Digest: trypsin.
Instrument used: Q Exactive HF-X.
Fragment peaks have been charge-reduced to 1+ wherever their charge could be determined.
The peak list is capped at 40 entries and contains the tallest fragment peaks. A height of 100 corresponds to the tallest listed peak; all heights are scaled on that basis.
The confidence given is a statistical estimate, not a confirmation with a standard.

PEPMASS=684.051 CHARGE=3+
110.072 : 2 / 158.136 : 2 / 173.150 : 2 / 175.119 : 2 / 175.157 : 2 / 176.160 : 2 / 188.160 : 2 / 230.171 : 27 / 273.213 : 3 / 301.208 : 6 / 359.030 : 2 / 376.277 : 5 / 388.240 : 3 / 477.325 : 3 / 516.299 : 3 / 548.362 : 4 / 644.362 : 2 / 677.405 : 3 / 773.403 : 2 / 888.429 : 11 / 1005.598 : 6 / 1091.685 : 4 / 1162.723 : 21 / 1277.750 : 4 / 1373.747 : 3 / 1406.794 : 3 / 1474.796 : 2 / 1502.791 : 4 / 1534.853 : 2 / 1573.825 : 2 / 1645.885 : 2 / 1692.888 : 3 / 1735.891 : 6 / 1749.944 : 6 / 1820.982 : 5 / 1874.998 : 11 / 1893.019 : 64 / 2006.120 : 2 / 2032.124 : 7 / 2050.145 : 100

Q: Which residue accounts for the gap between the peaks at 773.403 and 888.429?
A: Between the peaks lies a gap of 115.026, matching aspartate (D), for which the residue mass is 115.027.

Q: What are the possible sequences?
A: [TMT6plex]-ASQQEDAGK[TMT6plex]EATK[TMT6plex]
Match probability: 0.99
Other possibilities: -

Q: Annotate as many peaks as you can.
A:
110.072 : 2 [unknown] / 158.136 : 2 [unknown] / 173.150 : 2 [unknown] / 175.119 : 2 [unknown] / 175.157 : 2 [unknown] / 176.160 : 2 [unknown] / 188.160 : 2 [unknown] / 230.171 : 27 [intact tag] / 273.213 : 3 [a(1)] / 301.208 : 6 [b(1)] / 359.030 : 2 [unknown] / 376.277 : 5 [y(1)] / 388.240 : 3 [b(2)] / 477.325 : 3 [y(2)] / 516.299 : 3 [b(3)] / 548.362 : 4 [y(3)] / 644.362 : 2 [b(4)] / 677.405 : 3 [y(4)] / 773.403 : 2 [b(5)] / 888.429 : 11 [b(6)] / 1005.598 : 6 [unknown] / 1091.685 : 4 [y(6)] / 1162.723 : 21 [y(7)] / 1277.750 : 4 [y(8)] / 1373.747 : 3 [b(9)] / 1406.794 : 3 [y(9)] / 1474.796 : 2 [a(10)] / 1502.791 : 4 [b(10)] / 1534.853 : 2 [y(10)] / 1573.825 : 2 [b(11)] / 1645.885 : 2 [y(11)-17] / 1692.888 : 3 [unknown] / 1735.891 : 6 [unknown] / 1749.944 : 6 [y(12)] / 1820.982 : 5 [unknown] / 1874.998 : 11 [unknown] / 1893.019 : 64 [unknown] / 2006.120 : 2 [unknown] / 2032.124 : 7 [unknown] / 2050.145 : 100 [p]

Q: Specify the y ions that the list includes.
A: y1, y2, y3, y4, y6, y7, y8, y9, y10 and y12.

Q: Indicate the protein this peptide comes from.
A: V-set and transmembrane domain-containing protein 2-like protein (VSTM2L, Q96N03), residues 100 to 112.